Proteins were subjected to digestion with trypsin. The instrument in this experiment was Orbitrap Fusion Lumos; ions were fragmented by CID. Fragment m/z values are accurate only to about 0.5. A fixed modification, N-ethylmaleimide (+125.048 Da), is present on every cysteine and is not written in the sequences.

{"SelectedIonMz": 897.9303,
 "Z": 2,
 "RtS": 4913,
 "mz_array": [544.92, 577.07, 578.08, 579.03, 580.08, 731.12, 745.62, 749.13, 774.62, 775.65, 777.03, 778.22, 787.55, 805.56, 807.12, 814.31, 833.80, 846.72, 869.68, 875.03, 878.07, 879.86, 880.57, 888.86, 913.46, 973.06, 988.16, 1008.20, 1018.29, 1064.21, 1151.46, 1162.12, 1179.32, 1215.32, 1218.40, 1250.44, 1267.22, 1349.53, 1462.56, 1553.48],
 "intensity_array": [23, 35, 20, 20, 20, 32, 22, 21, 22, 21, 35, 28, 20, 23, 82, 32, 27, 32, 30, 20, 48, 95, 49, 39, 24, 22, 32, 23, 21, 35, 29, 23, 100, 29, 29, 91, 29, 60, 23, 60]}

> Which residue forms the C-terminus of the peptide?
Lysine (K)

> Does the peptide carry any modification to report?
The answer is no.

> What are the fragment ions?
mz,ion
1179.32,y10
1250.44,y11
807.12,y7
1553.48,y14
1349.53,y12
878.07,y8
888.86,parent-H2O++
777.03,y14++
1064.21,y9
731.12,b7
988.16,b9
544.92,b5
749.13,y13++

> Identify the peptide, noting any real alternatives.
LQGFVADWASEDEISK (almost certain, 99%)

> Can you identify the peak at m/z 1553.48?
Peak at m/z 1553.48, assigned y14: the last 14 residues (GFVADWASEDEISK), charge 1+.

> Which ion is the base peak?
The m/z 1179.32 peak is y10, meaning the last 10 residues (DWASEDEISK), charge 1+.

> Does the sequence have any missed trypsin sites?
Zero missed sites.

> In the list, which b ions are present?
b5, b7 and b9.